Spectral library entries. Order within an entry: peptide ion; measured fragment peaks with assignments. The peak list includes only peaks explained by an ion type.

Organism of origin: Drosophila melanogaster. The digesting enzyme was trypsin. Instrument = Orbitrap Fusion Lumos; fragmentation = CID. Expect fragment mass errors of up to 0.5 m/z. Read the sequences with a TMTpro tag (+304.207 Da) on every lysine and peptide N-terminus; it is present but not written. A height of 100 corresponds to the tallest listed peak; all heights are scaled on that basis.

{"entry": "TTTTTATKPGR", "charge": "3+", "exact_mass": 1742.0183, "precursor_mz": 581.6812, "MZ": [329.20, 406.24, 517.60, 575.82, 669.55, 699.02, 708.08, 756.52, 761.38, 792.54, 793.74, 862.53, 1034.63], "y": [9, 2, 100, 12, 4, 5, 27, 3, 3, 58, 35, 2, 2], "ion": ["y3", "b1", "y7++", "parent-H2O+++", "y10++", "b8-H2O++", "b8++", "b9++", "y4", "b5-H2O", "b5-H2O 13C", "y5", "y7"]}
P(correct): 99%

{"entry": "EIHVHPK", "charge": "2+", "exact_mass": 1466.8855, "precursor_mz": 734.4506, "MZ": [406.30, 434.26, 451.32, 517.93, 519.39, 547.42, 548.40, 549.33, 656.51, 684.39, 685.44, 686.34, 725.53, 755.50, 783.51, 784.52, 785.42, 892.57, 920.57, 921.55, 922.46, 1034.64, 1035.64], "y": [1, 13, 9, 2, 2, 15, 100, 7, 2, 20, 33, 4, 8, 5, 43, 12, 1, 11, 75, 22, 2, 12, 3], "ion": ["a1", "b1", "y1", "y6++", "a2", "b2", "y2", "y2 13C", "a3", "b3", "y3", "y3 13C", "parent-H2O++", "a4", "b4", "y4", "y4 13C", "a5", "b5", "y5", "y5 13C", "y6", "y6 13C"]}
P(correct): 98%

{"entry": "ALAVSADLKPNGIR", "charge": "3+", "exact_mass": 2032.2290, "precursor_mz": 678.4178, "MZ": [376.29, 489.42, 551.51, 556.44, 557.41, 560.42, 609.01, 644.52, 659.49, 672.68, 688.07, 737.55, 739.71, 746.57, 773.05, 829.73, 845.09, 873.69, 929.99, 932.64, 933.68, 988.68, 1045.70, 1101.79, 1216.82, 1374.91], "y": [9, 8, 100, 27, 5, 11, 5, 3, 12, 15, 4, 4, 57, 4, 9, 20, 4, 5, 18, 44, 10, 4, 3, 7, 3, 7], "ion": ["b1", "b2", "y7++", "y5", "y5 13C", "b3", "y8++", "y9++", "b4", "parent-H2O+++", "y10++", "y11++", "b9++", "b5", "y12++", "y13++", "b11++", "b12++", "b13++", "b7", "b7 13C", "y6", "b8", "y7", "y8", "y10"]}
P(correct): 99%